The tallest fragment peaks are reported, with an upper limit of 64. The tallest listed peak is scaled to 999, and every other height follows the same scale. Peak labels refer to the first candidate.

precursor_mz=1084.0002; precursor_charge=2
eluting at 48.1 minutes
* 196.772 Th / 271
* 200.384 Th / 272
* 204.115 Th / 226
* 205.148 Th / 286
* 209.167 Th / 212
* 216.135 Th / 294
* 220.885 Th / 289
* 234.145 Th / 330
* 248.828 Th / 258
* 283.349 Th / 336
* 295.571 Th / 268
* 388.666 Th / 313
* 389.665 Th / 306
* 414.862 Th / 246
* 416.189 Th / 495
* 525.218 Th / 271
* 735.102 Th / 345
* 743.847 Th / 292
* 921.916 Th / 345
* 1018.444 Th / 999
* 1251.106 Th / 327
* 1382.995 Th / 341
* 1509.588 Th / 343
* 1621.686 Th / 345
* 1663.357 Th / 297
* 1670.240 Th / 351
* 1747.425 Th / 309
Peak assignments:
b10: 1018.444
b4: 416.189
b15: 1621.686
y2: 234.145
y2-H2O: 216.135
Best hit: SRGDASESLDC[Carbamidomethyl]SNEIGVGVSK
Assignment confidence: toss-up
Observed mass: 2165.986 Da

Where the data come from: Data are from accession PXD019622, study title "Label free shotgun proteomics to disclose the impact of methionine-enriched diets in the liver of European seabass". The sample was taken from Dicentrarchus labrax. The proteins underwent trypsin digestion. Instrument of acquisition: Q Exactive.